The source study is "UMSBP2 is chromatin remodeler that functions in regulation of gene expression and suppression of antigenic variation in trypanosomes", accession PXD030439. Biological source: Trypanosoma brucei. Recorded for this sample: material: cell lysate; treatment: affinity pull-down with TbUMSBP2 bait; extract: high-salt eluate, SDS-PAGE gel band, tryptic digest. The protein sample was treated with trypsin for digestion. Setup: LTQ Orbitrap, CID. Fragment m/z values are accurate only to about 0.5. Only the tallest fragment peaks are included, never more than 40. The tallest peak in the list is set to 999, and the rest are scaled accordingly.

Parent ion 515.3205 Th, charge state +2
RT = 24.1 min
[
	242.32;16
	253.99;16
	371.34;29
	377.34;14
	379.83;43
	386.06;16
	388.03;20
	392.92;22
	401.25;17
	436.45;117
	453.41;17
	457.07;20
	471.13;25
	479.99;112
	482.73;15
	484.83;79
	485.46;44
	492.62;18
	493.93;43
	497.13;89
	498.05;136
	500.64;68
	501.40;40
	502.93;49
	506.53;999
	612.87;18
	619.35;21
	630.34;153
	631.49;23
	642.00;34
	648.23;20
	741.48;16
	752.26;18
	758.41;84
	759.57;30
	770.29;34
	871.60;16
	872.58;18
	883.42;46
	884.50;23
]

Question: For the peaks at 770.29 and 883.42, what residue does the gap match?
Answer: That is a gap of 113.13, so it matches leucine or isoleucine (L/I) (residue mass 113.08).

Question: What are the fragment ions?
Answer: y5 = 630.34, y6 +K = 758.41, y6++ = 379.83, y7++ +I = 436.45, y8++ +S = 479.99, b7 = 770.29, b8 +L = 883.42, parent-H2O++ = 506.53, y5 isotope = 631.49, y6 isotope = 759.57, b8 isotope = 884.50

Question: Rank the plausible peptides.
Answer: ASIKELQLK (0.99)